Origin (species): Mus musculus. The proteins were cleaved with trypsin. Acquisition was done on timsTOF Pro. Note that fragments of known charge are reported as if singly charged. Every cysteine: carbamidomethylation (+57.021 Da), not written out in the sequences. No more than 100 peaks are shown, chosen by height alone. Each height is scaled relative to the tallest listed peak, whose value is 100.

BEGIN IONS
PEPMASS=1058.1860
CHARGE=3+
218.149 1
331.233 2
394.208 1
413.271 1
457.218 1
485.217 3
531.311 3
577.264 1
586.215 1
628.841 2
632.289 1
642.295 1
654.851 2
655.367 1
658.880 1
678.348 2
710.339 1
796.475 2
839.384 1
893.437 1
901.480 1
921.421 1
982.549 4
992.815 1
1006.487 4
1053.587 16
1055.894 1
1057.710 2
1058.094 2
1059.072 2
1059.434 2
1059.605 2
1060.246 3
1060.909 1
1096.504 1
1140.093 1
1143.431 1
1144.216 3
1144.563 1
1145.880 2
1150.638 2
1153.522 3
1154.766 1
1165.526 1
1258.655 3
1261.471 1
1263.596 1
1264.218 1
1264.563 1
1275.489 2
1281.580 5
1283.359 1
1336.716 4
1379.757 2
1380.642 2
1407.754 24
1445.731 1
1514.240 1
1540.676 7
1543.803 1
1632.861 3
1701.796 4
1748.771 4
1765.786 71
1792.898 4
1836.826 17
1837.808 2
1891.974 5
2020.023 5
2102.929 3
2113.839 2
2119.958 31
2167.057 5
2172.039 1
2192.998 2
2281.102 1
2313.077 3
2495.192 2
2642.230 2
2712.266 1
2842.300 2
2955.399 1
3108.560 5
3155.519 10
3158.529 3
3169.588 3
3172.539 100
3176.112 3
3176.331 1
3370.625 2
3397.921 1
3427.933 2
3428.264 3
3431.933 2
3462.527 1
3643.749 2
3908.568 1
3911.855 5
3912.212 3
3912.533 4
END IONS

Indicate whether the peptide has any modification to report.
Yes; oxidation on M18 and oxidation on M22.

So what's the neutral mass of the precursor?
The calculation (m/z − 1.00728) × 3 returns 3171.536 Da.

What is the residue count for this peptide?
Peptide length = 27 residues.

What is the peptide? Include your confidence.
* SLLVVHFWAPWAPQCVQM[Oxidation]NDVM[Oxidation]AELAK (almost certain)

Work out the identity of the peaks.
218.149	y2
331.233	y3
531.311	y5
678.348	y6
1006.487	y9
1153.522	y10
577.264	y10++
1281.580	y11
1380.642	y12
1540.676	y13
1765.786	y15
1836.826	y16
2119.958	y18
413.271	b4
796.475	b7
982.549	b8
1053.587	b9
1150.638	b10
1336.716	b11
1407.754	b12
1632.861	b14
1792.898	b15
1891.974	b16
2020.023	b17
2167.057	b18
2281.102	b19
2495.192	b21
2642.230	b22
2842.300	b24
2955.399	b25
632.289	y11-H2O++
1701.796	y15-CH4SO
1748.771	y15-NH3
2102.929	y18-NH3
2313.077	y20-CH4SO
1379.757	a12
3172.539	p
485.217	internal PQCV

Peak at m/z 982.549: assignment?
m/z 982.549 = b8; the first 8 residues (SLLVVHFW), charge 1+.

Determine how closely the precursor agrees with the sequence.
The calculated value is m/z 1058.1854, and the resulting error is +0.6 ppm.

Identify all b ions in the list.
b4, b7, b8, b9, b10, b11, b12, b14, b15, b16, b17, b18, b19, b21, b22, b24 and b25.

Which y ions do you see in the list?
y2, y3, y5, y6, y9, y10, y11, y12, y13, y15, y16 and y18.